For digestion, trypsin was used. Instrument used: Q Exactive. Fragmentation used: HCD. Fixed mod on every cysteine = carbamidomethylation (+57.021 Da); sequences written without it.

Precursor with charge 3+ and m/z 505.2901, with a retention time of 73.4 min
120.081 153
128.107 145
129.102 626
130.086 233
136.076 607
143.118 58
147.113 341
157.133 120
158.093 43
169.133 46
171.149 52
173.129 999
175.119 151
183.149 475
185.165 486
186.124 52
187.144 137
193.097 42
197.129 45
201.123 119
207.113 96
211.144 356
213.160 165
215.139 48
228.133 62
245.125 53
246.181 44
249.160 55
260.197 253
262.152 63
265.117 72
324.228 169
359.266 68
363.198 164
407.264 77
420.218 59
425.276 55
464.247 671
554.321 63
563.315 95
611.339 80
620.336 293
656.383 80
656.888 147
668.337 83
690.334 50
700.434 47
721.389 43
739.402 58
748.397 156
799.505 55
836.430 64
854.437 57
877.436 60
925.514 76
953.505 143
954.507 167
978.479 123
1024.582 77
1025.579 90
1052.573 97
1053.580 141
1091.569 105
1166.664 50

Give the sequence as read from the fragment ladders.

Precursor at m/z 505.2901 and 3+, hence neutral mass 1512.848 Da.

From a start of water plus a proton (19.018), the y ions read from the C-terminal end:
y1 175.119: +156.101 = R
y2 262.152: +87.033 = S
y3 363.198: +101.046 = T
y4 464.247: +101.049 = T
y5 563.315: +99.068 = V
y6 620.336: +57.021 = G
y ion 748.397: +128.061 = a gap that could be Q, or A + G
y ion 877.436: +129.039 = E
y ion 978.479: +101.043 = T
y ion 1091.569: +113.090 = L/I
MH+ exceeds the last y ion by 422.29, corresponding to an open gap

Combined: [422.29 Da]LTE[128.061 Da]GVTTSR. These steps give only the mass of each gap. I and L are not distinguished.

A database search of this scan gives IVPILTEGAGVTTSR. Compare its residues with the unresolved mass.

- IVPI: calculated 422.289, observed 422.29
- GA: calculated 128.059, observed 128.061
The whole peptide comes to 1512.851 Da, against 1512.848 measured.

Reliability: 99%
Fragment matches:
  464.247 y4
  185.165 a2
  620.336 y6
  324.228 int(PIL)
  213.160 b2
  363.198 y3
  748.397 y8
  175.119 y1
  978.479 y10
  1091.569 y11
  563.315 y5
  611.339 int(PILTEG)
  554.321 int(PILTE)
  262.152 y2
  228.133 int(AGV)
  877.436 y9
  425.276 int(PILT)
  245.125 y2-17
  158.093 y1-17